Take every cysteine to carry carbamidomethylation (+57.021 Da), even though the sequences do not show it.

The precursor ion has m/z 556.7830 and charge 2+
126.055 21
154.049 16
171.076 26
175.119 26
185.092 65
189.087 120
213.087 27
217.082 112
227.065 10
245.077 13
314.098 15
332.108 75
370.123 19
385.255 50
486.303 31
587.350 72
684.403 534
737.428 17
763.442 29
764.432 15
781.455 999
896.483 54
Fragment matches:
175.119: y1
385.255: y3
486.303: y4
587.350: y5
684.403: y6
781.455: y7
896.483: y8
217.082: b2
332.108: b3
763.442: y7-H2O
764.432: y7-NH3
314.098: b3-H2O
189.087: a2
185.092: int DP-CO
213.087: int DP
227.065: int ED-H2O
245.077: int ED
Rank 1: SEDPPTTPIR (99%)
Monoisotopic mass: 1111.5510 Da
Precursor error: +0.4 ppm
Matched intensity: 96%
Backbone bonds with an ion: 7 of 9

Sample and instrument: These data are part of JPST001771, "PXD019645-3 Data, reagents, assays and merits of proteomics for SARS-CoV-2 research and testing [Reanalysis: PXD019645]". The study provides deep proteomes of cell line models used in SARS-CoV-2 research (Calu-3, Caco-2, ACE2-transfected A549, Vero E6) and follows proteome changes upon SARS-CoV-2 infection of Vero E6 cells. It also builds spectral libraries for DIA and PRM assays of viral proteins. Sample conditions: material: cells. Proteins were digested with trypsin. The mass spectrometer was Orbitrap Fusion Lumos.